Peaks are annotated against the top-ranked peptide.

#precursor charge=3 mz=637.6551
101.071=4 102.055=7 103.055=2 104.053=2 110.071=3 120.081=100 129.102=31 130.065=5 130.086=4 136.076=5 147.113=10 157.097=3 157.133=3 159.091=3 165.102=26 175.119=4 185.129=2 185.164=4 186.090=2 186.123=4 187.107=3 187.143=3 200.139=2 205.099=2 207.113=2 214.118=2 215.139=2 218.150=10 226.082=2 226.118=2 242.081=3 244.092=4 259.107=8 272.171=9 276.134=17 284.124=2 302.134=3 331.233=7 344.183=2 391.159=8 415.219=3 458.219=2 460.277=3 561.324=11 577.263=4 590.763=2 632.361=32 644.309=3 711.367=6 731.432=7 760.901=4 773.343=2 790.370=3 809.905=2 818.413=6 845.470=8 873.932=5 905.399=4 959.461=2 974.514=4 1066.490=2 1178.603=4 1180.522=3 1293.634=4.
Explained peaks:
- y1 +K, 147.113
- y2 +A, 218.150
- y3 +L, 331.233
- y4 +E, 460.277
- y5 +T, 561.324
- y6 +A, 632.361
- y7 +V, 731.432
- y8 +N, 845.470
- y9 +E, 974.514
- y11 +GF, 1178.603
- y12 +D, 1293.634
- y13²⁺ +K, 711.367
- y14²⁺ +V, 760.901
- y15²⁺ +D, 818.413
- b2 +FQ, 276.134
- b3 +D, 391.159
- b7, 790.370
- b9 +FE, 1066.490
- b10 +N, 1180.522
- b10²⁺, 590.763
- y1-H2O, 129.102
- y1-NH3, 130.086
- y2-H2O, 200.139
- y15-NH3²⁺, 809.905
- b2-NH3, 259.107
- b7-NH3, 773.343
- internal LA-CO, 157.133
- internal LA, 185.129
- internal NV-CO, 186.123
- internal NV, 214.118
- internal QD, 244.092
- internal ATE-H2O, 284.124
- internal ATE, 302.134
- internal TEL, 344.183
- internal ATEL, 415.219
- imm. Q, 101.071
- imm. E, 102.055
- imm. F, 120.081
Shortlist: {"FQDVKDGFENVATELAK": 0.99}
Molecular formula: C85H131N21O29
Species: Homo sapiens
Measured neutral mass: 1909.943 Da
Order taken from the database: F1-Q2

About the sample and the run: This one is from Homo sapiens. Sample conditions: material: ejaculated spermatozoa. Cleaved with trypsin. The fragments were produced by HCD.